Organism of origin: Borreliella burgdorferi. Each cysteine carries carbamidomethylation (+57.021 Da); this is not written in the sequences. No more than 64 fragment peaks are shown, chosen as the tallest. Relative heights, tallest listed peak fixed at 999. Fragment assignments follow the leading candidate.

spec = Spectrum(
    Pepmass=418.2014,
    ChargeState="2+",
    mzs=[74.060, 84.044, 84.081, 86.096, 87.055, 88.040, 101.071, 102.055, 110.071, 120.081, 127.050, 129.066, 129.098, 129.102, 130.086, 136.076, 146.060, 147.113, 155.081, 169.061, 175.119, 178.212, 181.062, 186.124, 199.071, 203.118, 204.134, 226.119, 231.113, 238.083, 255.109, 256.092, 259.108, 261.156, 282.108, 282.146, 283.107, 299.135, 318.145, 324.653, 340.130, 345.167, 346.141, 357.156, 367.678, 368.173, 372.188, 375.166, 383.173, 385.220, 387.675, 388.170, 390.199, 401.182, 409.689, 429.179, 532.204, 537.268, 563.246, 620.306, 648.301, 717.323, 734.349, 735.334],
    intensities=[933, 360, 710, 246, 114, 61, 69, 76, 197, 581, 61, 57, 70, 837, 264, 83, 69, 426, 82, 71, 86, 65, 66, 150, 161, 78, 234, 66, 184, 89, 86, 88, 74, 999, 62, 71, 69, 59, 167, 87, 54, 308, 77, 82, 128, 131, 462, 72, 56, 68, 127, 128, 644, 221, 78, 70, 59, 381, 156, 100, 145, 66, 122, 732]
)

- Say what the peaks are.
  y2: 261.156
y1-H2O: 129.102
K-NH3 immonium: 84.081
y3: 390.199
F immonium: 120.081
y3-H2O: 372.188
y1: 147.113
y4: 537.268
E-H2O immonium: 84.044
y1-NH3: 130.086
N immonium: 87.055
precursor-NH3(2+): 409.689
E immonium: 102.055
b4-NH3: 429.179
b3-NH3: 282.108
b3: 299.135

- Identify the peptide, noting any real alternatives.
  1) [Acetyl]-ANAFENK: 0.99

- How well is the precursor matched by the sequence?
  Expected m/z 418.2009; deviation +1.3 ppm.

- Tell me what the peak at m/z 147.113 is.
  m/z 147.113: y1, the last residue (K), charge 1+.

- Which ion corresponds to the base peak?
  Peak at m/z 261.156, assigned y2: the last 2 residues (NK), charge 1+.

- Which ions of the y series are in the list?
  y1, y2, y3 and y4.